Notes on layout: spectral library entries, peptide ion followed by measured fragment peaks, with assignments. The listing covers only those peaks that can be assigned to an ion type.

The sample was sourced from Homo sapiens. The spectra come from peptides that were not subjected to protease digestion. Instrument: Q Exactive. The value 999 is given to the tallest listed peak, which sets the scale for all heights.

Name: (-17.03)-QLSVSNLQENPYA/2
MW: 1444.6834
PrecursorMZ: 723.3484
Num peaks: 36
136.075 457 immonium Y
159.113 136 internal SV-CO
187.108 70 internal SV
197.129 48 a2+
202.083 65 internal SN
233.128 501 internal PY-CO
242.149 55 internal LQ
244.093 56 internal EN
253.118 180 y2+
258.109 95 internal QE
261.123 273 internal PY
294.145 68 b3-H2O+
312.156 253 b3+
315.165 100 internal SNL
350.171 928 y3+
354.142 80 internal QEN-H2O
356.194 62 internal NLQ
372.151 208 internal QEN
383.228 445 a4+
393.213 460 b4-H2O+
411.223 485 b4+
443.224 79 internal SNLQ
464.213 209 y4+
480.246 60 b5-H2O+
485.237 137 internal NLQE
498.256 290 b5+
594.289 219 b6-H2O+
612.303 130 b6+
707.372 63 b7-H2O+
721.312 59 y6+
725.382 999 b7+
836.412 58 b8-NH3+
965.463 99 b9-NH3+
982.479 187 b9+
1079.500 166 b10-NH3+
1096.525 52 b10+
Confidence in the match: very high

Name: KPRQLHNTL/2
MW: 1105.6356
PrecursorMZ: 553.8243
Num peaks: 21
233.149 14 y2+
329.181 24 y3-H2O+
330.163 14 y3-NH3+
347.192 11 y3+
479.766 30 b8-NH3++
481.263 12 y8-NH3++
484.251 30 y4+
595.403 30 a5+
606.373 10 b5-NH3+
623.398 49 b5+
743.433 22 b6-NH3+
746.403 32 internal PRQLHN
760.457 276 b6+
857.476 105 b7-NH3+
874.499 290 b7+
881.498 20 y7+
947.553 67 a8+
961.524 25 y8-NH3+
975.547 207 b8+
978.547 148 y8+
1106.645 999 precursor+
Confidence in the match: very high

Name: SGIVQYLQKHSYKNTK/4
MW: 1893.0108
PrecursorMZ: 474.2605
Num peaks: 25
129.102 43 y1-H2O+
136.075 29 immonium Y
143.118 88 internal GI-CO
145.060 71 b2+
171.112 40 internal GI
228.134 79 internal VQ
240.135 30 b3-H2O+
258.144 57 b3+
362.205 38 y3+
439.231 28 y7++
740.389 79 y6+
760.404 79 y12-H2O++
877.455 91 y7+
1005.538 30 y8+
1116.573 90 y9-NH3+
1133.598 84 y9+
1246.683 172 y10+
1391.736 135 y11-H2O+
1409.750 850 y11+
1520.795 999 y12-NH3+
1537.812 426 y12+
1636.875 888 y13+
1749.962 127 y14+
1789.971 57 y15-NH3+
1806.983 248 y15+
Confidence in the match: very high

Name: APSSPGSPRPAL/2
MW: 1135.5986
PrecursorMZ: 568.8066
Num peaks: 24
141.102 81 a2+
157.097 12 internal PS-CO
169.097 82 b2+
185.092 29 internal PS
238.118 25 b3-H2O+
254.113 42 internal PSS-H2O
256.129 40 b3+
272.124 31 internal PSS
300.192 11 y3+
315.166 26 a4+
325.151 76 b4-H2O+
343.161 64 b4+
553.346 78 y5+
640.379 39 y6+
697.400 116 y7+
776.438 21 y8-H2O+
794.452 999 y8+
837.426 11 b9+
863.472 68 y9-H2O+
881.483 260 y9+
950.503 40 y10-H2O+
968.516 435 y10+
1047.554 15 y11-H2O+
1065.565 261 y11+
Confidence in the match: very high